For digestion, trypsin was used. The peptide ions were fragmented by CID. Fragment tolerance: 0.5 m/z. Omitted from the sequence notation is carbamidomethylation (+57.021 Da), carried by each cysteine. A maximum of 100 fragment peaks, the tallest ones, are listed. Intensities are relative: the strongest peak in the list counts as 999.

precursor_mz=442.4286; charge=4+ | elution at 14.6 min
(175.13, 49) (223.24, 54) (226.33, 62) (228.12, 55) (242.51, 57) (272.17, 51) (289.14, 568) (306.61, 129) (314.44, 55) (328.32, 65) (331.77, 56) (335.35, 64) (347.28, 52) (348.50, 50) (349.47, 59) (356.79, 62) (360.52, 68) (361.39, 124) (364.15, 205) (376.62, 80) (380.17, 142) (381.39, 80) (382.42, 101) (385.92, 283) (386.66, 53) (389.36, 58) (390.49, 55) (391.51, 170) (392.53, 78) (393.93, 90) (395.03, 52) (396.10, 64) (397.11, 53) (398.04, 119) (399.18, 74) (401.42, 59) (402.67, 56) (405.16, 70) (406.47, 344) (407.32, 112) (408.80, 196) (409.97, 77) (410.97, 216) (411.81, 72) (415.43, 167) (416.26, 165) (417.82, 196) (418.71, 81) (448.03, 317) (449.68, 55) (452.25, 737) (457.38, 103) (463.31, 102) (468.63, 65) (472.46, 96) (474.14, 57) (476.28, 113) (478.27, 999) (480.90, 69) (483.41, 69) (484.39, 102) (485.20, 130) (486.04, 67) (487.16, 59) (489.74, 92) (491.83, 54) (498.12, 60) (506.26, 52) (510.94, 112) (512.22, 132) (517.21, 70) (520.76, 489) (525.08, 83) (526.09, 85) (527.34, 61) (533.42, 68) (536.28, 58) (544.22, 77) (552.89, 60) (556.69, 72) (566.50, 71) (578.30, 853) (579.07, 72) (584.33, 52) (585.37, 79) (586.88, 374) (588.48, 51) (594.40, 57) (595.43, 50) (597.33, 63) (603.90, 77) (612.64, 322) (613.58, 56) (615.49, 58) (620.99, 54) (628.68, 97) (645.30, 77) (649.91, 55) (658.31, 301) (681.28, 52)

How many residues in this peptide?
Residue count: 15.

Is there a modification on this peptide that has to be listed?
Modifications to report: none.

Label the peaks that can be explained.
175.13  y1 +R
289.14  y2 +N
452.25  y3 +Y
406.47  b7²⁺
485.20  b9²⁺ +SA
520.76  b10²⁺ +A
578.30  b11²⁺ +D
658.31  b12²⁺ +C

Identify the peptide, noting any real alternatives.
STHTHSCSAADCYNR - confident